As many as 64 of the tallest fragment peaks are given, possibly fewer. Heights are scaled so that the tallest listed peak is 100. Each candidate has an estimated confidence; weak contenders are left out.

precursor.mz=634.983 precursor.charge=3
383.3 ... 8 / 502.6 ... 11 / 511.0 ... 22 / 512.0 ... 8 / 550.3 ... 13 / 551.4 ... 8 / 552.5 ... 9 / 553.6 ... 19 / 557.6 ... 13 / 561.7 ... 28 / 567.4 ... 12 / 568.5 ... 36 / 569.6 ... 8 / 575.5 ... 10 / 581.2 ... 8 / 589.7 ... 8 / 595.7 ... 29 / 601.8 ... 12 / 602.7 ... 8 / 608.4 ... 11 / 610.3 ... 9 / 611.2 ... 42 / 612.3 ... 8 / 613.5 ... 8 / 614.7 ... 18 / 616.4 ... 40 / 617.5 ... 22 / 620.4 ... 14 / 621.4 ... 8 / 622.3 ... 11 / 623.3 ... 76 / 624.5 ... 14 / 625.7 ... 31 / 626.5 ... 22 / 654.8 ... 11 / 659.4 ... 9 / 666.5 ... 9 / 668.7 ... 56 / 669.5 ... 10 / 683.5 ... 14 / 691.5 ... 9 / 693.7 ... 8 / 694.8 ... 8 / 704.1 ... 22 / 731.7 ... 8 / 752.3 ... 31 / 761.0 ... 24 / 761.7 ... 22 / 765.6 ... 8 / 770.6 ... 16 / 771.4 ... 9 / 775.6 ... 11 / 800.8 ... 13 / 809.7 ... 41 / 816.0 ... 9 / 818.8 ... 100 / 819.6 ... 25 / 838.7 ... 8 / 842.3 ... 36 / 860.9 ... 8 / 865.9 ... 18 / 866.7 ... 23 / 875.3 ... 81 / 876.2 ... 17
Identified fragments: 568.5 (y5), 770.6 (y7 +SD), 704.1 (y12++), 761.0 (y13++ +N), 818.8 (y14++ +D), 875.3 (y15++ +L), 616.4 (y16+++ +P), 567.4 (b10++), 668.7 (b12++ +SD), 842.3 (b15++ +PLH), 511.0 (y9++ or b9++), 611.2 (y11++ or b11++), 569.6 (y5 isotope), 771.4 (y7 isotope)
Matches:
  GPLDNWVTHLSDPLHTT, probability 99%
Formula: C85H127N23O27
Theoretical neutral mass: 1901.9272 Da
Bond coverage: 8 of 16
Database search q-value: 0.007
Specificity: one end was not made by the enzyme

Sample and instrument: Source organism: Selaginella moellendorffii. Sample conditions: run type: fraction series; material: green tissue; extract: native protein extract, size exclusion chromatography; fraction: SEC fraction 20. The proteins underwent trypsin digestion. Acquired on Orbitrap Fusion Lumos. Fragment masses are of low resolution, good to about 0.5 m/z.